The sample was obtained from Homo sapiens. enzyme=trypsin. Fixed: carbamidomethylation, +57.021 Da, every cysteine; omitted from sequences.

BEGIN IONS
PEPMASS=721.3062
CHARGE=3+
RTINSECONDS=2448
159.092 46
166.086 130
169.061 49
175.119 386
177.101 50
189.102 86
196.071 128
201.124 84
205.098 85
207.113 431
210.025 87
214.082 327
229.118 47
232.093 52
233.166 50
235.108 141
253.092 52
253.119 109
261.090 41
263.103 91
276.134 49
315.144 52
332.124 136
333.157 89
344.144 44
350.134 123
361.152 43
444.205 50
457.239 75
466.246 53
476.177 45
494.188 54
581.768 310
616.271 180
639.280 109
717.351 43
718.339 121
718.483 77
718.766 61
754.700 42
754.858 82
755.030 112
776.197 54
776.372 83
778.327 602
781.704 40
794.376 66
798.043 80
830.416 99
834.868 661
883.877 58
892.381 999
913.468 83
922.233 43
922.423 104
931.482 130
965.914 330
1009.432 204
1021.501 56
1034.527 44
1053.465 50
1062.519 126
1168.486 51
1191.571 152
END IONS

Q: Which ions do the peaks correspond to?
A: 175.119 y1, 201.124 internal DL-CO, 207.113 internal SF-CO, 214.082 b3-H2O, 229.118 internal DL, 232.093 b3, 235.108 internal SF, 263.103 internal FD, 276.134 internal FQ, 332.124 internal SFD-H2O, 344.144 internal DLD, 350.134 internal SFD, 361.152 b4-H2O, 444.205 y6^2, 476.177 b5-H2O, 494.188 b5, 581.768 y8^2, 616.271 y4, 639.280 y9^2, 778.327 y11^2, 834.868 y12^2, 892.381 y13^2, 965.914 y14^2, 1009.432 y15^2

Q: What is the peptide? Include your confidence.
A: GSSFDLDYDFQRDYYDR
Confidence: 0.99
Alternatives: n/a

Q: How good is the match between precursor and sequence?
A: The deviation from the calculated m/z of 721.3081 is -2.6 ppm.

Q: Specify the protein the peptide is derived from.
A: Isoform C1 of Heterogeneous nuclear ribonucleoproteins C1/C2 (HNRNPC, P07910-2), residues 106 to 122.

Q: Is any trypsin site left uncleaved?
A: 1, C-terminal to R12.